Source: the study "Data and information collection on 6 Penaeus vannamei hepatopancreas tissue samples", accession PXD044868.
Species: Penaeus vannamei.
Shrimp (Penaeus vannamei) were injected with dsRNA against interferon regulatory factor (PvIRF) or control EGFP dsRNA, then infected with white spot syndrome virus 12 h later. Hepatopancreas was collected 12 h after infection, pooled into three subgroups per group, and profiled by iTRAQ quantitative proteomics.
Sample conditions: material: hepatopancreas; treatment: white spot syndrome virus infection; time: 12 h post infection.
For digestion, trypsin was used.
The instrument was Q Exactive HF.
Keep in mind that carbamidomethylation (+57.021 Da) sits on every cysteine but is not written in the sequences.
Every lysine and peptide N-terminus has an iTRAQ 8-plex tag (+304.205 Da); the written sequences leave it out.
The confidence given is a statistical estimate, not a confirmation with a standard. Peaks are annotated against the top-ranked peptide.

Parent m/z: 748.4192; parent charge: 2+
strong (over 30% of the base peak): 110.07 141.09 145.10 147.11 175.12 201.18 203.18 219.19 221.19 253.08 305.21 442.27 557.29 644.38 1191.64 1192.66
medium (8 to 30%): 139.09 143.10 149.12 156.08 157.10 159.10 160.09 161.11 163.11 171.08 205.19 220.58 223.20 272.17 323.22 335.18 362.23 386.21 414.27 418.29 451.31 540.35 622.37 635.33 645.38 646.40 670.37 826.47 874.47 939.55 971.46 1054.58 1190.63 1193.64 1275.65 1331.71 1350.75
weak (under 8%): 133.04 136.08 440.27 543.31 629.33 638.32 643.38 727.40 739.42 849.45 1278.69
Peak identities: 451.31: y1 +K; 622.37: y4 +GGG; 826.47: y6 +GF; 939.55: y7 +I; 1054.58: y8 +D; 442.27: b1 +H; 557.29: b2 +D; 670.37: b3 +I; 727.40: b4 +G; 874.47: b5 +F; 414.27: a1; 739.42: precursor-H2O²⁺; 110.07: Imm-H; 305.21: whole tag
ID: HDIGFGGGK, 90%
Modified residues: only the fixed ones
Molecular formula: C53[13C]14H106N18[15N]2O18
Calculated monoisotopic mass: 1494.8404 Da
Precursor error: -11.1 ppm
Share of listed intensity explained: 22%
Bonds covered: 6 of 8
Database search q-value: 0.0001
Protein: Putative hydroxypyruvate isomerase (C7M84_022243, A0A423U790)
Protein's organism: Penaeus vannamei
Neutral mass: 1494.824 Da
Specificity: one end was not made by the enzyme